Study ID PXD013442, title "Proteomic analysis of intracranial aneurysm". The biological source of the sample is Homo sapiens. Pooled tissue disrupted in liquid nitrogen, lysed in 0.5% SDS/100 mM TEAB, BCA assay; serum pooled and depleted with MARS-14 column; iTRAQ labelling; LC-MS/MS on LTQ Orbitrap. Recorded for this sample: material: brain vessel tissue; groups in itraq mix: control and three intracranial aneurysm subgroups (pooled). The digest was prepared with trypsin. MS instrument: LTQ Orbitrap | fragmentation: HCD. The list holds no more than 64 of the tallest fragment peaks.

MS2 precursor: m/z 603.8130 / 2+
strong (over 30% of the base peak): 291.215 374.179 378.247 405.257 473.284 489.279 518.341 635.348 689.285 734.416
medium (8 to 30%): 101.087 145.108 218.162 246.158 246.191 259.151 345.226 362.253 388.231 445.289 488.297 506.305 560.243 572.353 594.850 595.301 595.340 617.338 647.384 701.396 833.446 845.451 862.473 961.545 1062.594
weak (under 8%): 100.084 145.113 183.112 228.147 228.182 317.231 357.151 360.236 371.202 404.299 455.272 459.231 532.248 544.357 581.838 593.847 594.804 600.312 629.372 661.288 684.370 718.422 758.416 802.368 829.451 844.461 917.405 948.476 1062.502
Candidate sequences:
1. [iTRAQ4plex]-NDE[Carbamidomethyl]ELNK[iTRAQ4plex] (prob. 0.90)
Error: -1.4 ppm
Bonds covered: 6 of 6
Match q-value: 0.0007
Observed mass: 1205.611 Da
Residues the ladder does not order: none
Ions assigned:
y1	291.215
y2	405.257
y3	518.341
b2	374.179
b4	689.285
intact tag	145.108
y2-NH3	388.231
precursor-NH3^2+	595.301
b3	560.243
y4	647.384
y5	833.446
b1	259.151
b5	802.368
y4-H2O	629.372
precursor-H2O^2+	594.804
a4	661.288
b2-NH3	357.151
y6	948.476
a3	532.248